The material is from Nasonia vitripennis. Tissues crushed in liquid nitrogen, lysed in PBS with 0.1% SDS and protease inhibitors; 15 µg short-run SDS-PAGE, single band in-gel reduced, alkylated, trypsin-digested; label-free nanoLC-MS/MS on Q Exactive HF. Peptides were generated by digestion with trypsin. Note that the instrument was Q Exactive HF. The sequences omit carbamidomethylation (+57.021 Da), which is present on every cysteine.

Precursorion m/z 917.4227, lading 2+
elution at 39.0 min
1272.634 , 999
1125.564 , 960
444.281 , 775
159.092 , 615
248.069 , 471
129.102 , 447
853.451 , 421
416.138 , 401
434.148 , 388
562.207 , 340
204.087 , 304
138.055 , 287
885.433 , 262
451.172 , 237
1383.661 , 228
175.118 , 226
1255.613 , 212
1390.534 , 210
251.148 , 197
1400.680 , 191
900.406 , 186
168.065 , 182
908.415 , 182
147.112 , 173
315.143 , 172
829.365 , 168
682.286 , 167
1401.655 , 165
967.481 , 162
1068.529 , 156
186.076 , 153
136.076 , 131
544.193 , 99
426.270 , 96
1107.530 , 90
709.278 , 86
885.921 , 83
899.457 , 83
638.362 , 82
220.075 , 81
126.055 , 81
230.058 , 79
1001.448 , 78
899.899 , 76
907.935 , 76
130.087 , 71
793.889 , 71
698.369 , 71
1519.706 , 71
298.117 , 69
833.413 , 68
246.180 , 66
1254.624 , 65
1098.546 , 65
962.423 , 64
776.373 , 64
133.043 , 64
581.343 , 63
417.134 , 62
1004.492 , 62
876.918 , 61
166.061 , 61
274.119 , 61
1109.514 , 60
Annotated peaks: y1 +K 147.112; y2 +V 246.180; y4 +PT 444.281; y5 +H 581.343; y6 +G 638.362; y8 +NT 853.451; y9 +N 967.481; y10 +T 1068.529; y11 +G 1125.564; y12 +F 1272.634; y13 +Q 1400.680; y14^2+ +W 793.889; b2 +CS 248.069; b3 +W 434.148; b4 +Q 562.207; b5 +F 709.278; y1-H2O 129.102; y1-NH3 130.087; y4-H2O 426.270; y12-H2O 1254.624; y12-NH3 1255.613; y13-NH3 1383.661; b2-H2O 230.058; b3-H2O 416.138; b4-H2O 544.193; a1 133.043; a2 220.075; precursor-H2O^2+ 908.415; int SW 274.119; int WQ 315.143; immonium W 159.092
Peptide: CSWQFGTNNTGHPTVK
Match probability: 99%
Other contenders: none close
Modifications: only the fixed ones | Chemical formula: C79H116N24O25S | Theoretical neutral mass: 1832.8264 Da | Precursor mass error: +2.4 ppm | Cleavages seen: 12 of 15 | Organism: Nasonia vitripennis | Precursor neutral mass: 1832.831 Da | Order not fixed by the main ion series: C1-S2, N9-T10, P13-T14